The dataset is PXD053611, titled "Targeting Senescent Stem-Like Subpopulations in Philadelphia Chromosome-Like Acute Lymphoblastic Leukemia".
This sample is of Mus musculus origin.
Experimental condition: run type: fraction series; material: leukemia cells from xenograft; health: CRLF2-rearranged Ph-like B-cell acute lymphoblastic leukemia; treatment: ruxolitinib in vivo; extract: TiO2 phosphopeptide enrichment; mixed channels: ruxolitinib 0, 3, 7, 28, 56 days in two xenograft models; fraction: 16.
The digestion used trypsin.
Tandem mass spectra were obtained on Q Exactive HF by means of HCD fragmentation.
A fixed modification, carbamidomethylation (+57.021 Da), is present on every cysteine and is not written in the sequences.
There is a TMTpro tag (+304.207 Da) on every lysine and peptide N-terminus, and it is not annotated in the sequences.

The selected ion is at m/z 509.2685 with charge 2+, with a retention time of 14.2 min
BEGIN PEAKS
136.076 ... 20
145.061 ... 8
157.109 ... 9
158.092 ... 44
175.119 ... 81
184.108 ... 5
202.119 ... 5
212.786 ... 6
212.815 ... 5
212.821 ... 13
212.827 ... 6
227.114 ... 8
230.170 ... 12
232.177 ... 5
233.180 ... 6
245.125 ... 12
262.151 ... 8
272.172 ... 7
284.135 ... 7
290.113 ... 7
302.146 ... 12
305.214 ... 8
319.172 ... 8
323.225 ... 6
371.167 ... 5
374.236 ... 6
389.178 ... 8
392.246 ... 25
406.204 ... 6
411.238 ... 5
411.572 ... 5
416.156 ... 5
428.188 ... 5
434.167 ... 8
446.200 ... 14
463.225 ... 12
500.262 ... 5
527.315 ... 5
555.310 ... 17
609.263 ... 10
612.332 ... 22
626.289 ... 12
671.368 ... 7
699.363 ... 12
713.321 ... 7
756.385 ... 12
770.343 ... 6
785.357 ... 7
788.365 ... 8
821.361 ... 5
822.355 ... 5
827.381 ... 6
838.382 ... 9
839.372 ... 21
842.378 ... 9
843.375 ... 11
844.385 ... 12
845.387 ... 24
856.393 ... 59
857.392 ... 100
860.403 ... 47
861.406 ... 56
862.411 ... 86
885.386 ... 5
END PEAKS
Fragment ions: y1 +R at 175.12 | y2 +S at 262.15 | y3 +G at 319.17 | y4 +S at 406.20 | y5 +G at 463.23 | y6 +Y at 626.29 | b1 +S at 392.25 | b2 +Y at 555.31 | b3 +G at 612.33 | b4 +S at 699.36 | b5 +G at 756.39 | y1-H2O at 157.11 | y1-NH3 at 158.09 | y2-NH3 at 245.13 | y3-NH3 at 302.15 | y4-NH3 at 389.18 | y5-NH3 at 446.20 | y6-NH3 at 609.26 | a2 at 527.32 | a4 at 671.37 | p-H2O++ at 500.26 | Imm-Y at 136.08 | cleaved tag at 305.21
Peptide: SYGSGSR (secure)
Modifications: only the fixed ones | Molecular formula: C36[13C]7H69N11[15N]2O15 | Mass error: +1.3 ppm | Cleavages seen: 6 of 6 | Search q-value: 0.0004 | From protein: Cleavage and polyadenylation specificity factor subunit 6 (Cpsf6, Q6NVF9) | Residues: 484-490 | Protein's organism: Mus musculus | Measured neutral mass: 1016.522 Da | Order not shown by the fragments: none